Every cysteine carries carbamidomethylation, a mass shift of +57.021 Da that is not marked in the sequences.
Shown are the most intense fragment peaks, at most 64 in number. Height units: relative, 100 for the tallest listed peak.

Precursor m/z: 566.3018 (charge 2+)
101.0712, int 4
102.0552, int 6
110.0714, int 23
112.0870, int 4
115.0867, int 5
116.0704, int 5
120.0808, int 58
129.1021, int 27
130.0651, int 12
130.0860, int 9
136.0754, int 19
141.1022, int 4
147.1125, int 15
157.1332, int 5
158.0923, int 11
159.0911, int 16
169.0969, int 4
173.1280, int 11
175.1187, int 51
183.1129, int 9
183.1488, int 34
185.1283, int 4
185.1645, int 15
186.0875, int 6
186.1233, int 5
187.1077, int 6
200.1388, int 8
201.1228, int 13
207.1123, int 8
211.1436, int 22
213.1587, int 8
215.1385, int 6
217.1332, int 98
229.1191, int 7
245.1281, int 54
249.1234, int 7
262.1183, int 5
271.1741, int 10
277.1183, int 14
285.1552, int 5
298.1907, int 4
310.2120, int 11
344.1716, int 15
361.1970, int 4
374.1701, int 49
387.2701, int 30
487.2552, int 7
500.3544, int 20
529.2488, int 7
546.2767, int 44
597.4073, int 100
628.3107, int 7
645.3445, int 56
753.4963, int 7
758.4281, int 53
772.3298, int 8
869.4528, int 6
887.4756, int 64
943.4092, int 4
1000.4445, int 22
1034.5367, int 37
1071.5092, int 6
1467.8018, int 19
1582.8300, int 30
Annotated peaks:
* 101.0712 = Q immonium
* 102.0552 = E immonium
* 112.0870 = R-NH3 immonium
* 120.0808 = F immonium
* 158.0923 = y1-NH3
* 159.0911 = W immonium
* 175.1187 = y1
* 185.1645 = int IV-CO
* 186.0875 = int GQ
* 213.1587 = int IV
* 217.1332 = a2
* 245.1281 = b2
* 249.1234 = int FE-CO
* 277.1183 = int FE
* 285.1552 = int VGQ
* 344.1716 = y2-NH3
* 361.1970 = y2
* 374.1701 = b3
* 487.2552 = b4
* 529.2488 = y4-NH3
* 546.2767 = y4
* 645.3445 = y5
* 758.4281 = y6
* 869.4528 = y7-H2O
* 887.4756 = y7
* 1034.5367 = y8
Match: PFEIVGQWR
ID confidence: 99%
Modified residues: none
Molecular formula: C54H78N14O13
Calculated mass: 1130.5873 Da
Precursor mass error: +1.6 ppm
Explained intensity: 56%
Cleavages seen: 7 of 8
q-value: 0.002
Source protein: mRNA-binding protein (DASC09_019670, A0AAV5QJ91)
Position in protein: 438-446

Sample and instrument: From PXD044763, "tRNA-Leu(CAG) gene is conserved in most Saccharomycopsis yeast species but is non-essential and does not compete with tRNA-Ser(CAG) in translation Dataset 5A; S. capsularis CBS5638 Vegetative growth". The sample was taken from Saccharomycopsis capsularis. Sample conditions: strain: CBS5638; material: cells; time: 3 days (vegetative growth); medium: YPD agar. Proteins were digested with trypsin. Data were collected on Q Exactive. Fragment m/z values are singly charged equivalents where a charge could be assigned, and as recorded otherwise.